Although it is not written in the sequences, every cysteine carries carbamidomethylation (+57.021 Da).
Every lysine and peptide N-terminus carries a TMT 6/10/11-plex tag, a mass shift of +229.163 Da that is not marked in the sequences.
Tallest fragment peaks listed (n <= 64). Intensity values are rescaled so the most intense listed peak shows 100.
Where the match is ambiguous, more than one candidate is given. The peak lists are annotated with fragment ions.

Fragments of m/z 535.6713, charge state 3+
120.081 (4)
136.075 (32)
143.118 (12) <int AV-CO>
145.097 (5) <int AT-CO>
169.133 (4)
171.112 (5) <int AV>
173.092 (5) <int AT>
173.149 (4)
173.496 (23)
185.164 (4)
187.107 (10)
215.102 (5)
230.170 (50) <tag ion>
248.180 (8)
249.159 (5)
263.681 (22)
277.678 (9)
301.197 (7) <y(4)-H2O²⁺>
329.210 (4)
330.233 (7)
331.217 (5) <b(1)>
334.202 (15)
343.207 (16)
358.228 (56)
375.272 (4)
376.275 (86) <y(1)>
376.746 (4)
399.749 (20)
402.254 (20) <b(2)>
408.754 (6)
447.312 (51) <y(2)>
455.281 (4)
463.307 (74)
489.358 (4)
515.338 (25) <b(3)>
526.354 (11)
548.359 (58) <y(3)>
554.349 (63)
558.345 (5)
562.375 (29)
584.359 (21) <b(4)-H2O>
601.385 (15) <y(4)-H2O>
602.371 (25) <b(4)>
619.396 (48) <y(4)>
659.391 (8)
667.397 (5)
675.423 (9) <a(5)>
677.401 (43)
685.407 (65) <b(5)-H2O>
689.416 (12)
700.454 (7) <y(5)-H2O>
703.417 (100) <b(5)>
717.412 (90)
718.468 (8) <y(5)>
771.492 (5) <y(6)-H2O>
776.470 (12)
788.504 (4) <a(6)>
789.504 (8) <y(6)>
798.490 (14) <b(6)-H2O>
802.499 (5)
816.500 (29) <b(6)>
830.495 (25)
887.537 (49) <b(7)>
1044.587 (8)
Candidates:
- TALSTIAVATAK | almost certain
Modified residues: only the fixed ones
Formula: C66[13C]8H131N15[15N]2O21
Monoisotopic mass: 1603.9915 Da
Intensity explained: 53%
Bond coverage: 11 of 11

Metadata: Derived from Sus scrofa domesticus. Sample details: strain: Large White; material: myocardial tissue. The sample was digested using trypsin. Spectra were recorded on Orbitrap Fusion using HCD fragmentation.